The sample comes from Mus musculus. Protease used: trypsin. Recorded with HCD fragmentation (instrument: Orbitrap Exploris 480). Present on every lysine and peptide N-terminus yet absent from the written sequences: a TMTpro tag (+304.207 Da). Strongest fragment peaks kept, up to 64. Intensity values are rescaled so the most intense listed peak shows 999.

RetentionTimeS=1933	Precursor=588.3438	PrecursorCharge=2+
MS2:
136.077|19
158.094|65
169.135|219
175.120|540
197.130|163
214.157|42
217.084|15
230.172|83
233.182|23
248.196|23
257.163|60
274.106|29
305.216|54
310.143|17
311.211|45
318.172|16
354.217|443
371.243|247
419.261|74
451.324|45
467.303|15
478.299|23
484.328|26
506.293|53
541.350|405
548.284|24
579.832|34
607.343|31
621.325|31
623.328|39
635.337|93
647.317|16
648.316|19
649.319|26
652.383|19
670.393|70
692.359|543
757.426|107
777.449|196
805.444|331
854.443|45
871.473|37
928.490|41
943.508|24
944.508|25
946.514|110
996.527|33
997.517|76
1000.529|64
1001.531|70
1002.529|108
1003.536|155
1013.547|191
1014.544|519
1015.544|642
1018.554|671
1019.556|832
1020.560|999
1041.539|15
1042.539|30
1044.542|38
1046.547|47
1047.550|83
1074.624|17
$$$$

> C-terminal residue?
Arginine, i.e. R.

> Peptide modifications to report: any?
None.

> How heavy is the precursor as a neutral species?
It comes to 1174.673 Da, via (m/z − 1.00728) × 2.

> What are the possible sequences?
NSEGIPVR (0.99)

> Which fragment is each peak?
y1	175.120
y3	371.243
y4	484.328
y5	541.350
y6	670.393
y7	757.426
b1	419.261
b2	506.293
b3	635.337
b4	692.359
b5	805.444
y1-NH3	158.094
y2-NH3	257.163
y3-NH3	354.217
y4-NH3	467.303
y6-H2O	652.383
a2	478.299
a3	607.343
a5	777.449
parent-NH3++	579.832
int SEG	274.106
tag ion	305.216

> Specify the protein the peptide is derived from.
Elongator complex protein 1 (Elp1, Q7TT37), residues 596 to 603.

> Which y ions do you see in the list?
y1, y3, y4, y5, y6 and y7.

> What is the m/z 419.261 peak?
What appears at m/z 419.261 is b1, namely the first residue (N), charge 1+.